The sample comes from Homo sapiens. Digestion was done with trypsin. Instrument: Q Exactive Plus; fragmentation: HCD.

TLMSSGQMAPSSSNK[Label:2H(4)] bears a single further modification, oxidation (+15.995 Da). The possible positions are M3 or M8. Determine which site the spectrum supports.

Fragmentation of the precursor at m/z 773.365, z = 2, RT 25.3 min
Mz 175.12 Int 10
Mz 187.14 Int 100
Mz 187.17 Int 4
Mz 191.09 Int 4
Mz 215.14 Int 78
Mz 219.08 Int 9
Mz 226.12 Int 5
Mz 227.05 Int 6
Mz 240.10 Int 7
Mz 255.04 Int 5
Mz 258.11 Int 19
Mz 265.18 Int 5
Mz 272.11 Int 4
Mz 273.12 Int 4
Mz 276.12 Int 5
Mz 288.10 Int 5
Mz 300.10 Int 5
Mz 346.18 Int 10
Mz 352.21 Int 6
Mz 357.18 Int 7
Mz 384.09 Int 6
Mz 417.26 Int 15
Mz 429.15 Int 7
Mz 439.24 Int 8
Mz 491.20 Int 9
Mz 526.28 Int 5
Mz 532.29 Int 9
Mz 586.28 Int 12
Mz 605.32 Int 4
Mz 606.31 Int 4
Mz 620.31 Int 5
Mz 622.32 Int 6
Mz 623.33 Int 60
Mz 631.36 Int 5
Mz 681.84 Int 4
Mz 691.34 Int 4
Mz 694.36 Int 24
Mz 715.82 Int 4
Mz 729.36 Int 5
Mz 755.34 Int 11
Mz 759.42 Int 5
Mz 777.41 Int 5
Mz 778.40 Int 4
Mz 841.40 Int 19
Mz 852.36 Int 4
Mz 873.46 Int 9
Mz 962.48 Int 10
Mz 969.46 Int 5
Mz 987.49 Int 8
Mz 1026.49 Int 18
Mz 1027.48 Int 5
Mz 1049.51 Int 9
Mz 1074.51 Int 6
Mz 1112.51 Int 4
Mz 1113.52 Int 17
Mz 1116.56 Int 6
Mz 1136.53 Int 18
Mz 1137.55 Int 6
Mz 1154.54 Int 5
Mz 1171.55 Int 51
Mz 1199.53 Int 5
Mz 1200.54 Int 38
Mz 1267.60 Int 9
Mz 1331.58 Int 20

For y8 at 841.40, y10 at 1026.49 and y12 at 1200.54, M8 gives a match and placement on M3 gives none. Assigned site M8: TLMSSGQM[Oxidation]APSSSNK[Label:2H(4)].

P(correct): 0.99
Interpreted peaks: a2 at 187.14 | int. MS-CO at 191.09 | b2 at 215.14 | int. MS at 219.08 | y2 at 265.18 | int. SGQ at 273.12 | b3 at 346.18 | y3 at 352.21 | y4 at 439.24 | y5 at 526.28 | y6-H2O at 605.32 | y6-NH3 at 606.31 | y6 at 623.33 | y7 at 694.36 | y8 at 841.40 | b8 at 852.36 | y10-CH4SO at 962.48 | y9 at 969.46 | y10 at 1026.49 | y11-CH4SO at 1049.51 | y11 at 1113.52 | y12 at 1200.54 | y13-CH4SO at 1267.60 | y13 at 1331.58